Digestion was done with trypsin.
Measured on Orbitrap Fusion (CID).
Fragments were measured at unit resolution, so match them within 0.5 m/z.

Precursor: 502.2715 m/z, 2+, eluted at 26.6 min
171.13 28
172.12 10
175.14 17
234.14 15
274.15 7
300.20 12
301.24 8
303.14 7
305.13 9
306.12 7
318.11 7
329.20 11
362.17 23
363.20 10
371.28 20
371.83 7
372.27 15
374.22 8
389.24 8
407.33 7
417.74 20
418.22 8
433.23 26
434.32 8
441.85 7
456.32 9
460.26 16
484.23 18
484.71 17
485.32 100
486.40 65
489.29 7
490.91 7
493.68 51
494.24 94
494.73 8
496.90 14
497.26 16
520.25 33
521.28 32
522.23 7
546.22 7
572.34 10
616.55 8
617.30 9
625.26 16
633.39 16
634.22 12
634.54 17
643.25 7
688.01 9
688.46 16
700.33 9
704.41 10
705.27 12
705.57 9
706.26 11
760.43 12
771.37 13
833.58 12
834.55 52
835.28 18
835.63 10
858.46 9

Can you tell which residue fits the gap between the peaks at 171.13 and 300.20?
The step is 129.07; glutamate (E) has residue mass 129.04 and matches it.

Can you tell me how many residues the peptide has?
11 residues.

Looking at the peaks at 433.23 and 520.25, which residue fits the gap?
The difference is 87.02, which corresponds to serine (S), residue mass 87.03.

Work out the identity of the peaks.
234.14	y2
305.13	y3
362.17	y4
433.23	y5
520.25	y6
633.39	y7
704.41	y8
171.13	b2
300.20	b3
371.28	b4
484.23	b5
456.32	a5
493.68	precursor-18^2
494.24	precursor-17^2
434.32	y5 13C

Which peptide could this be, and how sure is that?
AVEALSAGASK
Certainty: near certain

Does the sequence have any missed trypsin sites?
No missed cleavages.